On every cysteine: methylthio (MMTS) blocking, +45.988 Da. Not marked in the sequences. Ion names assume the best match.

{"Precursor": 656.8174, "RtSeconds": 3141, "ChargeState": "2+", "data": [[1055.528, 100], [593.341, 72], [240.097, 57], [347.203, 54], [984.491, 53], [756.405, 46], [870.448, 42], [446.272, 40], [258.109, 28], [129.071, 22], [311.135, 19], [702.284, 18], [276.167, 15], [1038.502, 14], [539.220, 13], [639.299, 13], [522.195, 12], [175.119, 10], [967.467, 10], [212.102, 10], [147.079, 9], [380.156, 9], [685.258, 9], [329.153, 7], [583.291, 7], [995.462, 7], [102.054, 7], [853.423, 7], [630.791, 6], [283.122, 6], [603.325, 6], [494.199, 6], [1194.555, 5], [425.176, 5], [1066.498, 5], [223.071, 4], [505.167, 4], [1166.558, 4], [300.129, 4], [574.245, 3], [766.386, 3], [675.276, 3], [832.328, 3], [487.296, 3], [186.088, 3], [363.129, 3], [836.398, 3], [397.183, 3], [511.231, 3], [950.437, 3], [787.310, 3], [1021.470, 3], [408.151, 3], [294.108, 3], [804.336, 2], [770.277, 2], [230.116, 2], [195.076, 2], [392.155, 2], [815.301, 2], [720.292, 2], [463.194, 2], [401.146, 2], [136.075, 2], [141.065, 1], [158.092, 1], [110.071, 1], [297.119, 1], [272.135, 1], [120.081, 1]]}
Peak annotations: y1 175.119, y2 276.167, y3 347.203, y4 446.272, y5 593.341, y6 756.405, y7 870.448, y8 984.491, y9 1055.528, b2 258.109, b6 720.292, y1-NH3 158.092, y7-NH3 853.423, y8-NH3 967.467, y9-NH3 1038.502, y10-NH3 1166.558, y10-H2O++ 583.291, b2-H2O 240.097, b3-H2O 311.135, b4-H2O 425.176, b5-H2O 539.220, b6-H2O 702.284, a1 102.054, a2 230.116, internal AN 186.088, internal ANN 300.129, internal NNY 392.155, internal ANNY 463.194, F immonium 120.081, Y immonium 136.075
Proposed peptides:
1. EQANNYFVATR: 99%
Molecular formula: C57H85N17O19; Monoisotopic mass: 1311.6208 Da; Intensity explained: 77%; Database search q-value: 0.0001; Precursor neutral mass: 1311.620 Da

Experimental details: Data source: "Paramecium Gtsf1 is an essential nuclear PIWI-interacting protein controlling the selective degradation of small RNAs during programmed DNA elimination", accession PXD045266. The biological material was derived from Paramecium triaurelia. Sample conditions: strain: 51; material: whole cells; time: about 1.5 h before onset of autogamy; extract: anti-FLAG immunoprecipitation. The proteins were cleaved with trypsin. Instrument = LTQ Orbitrap Elite.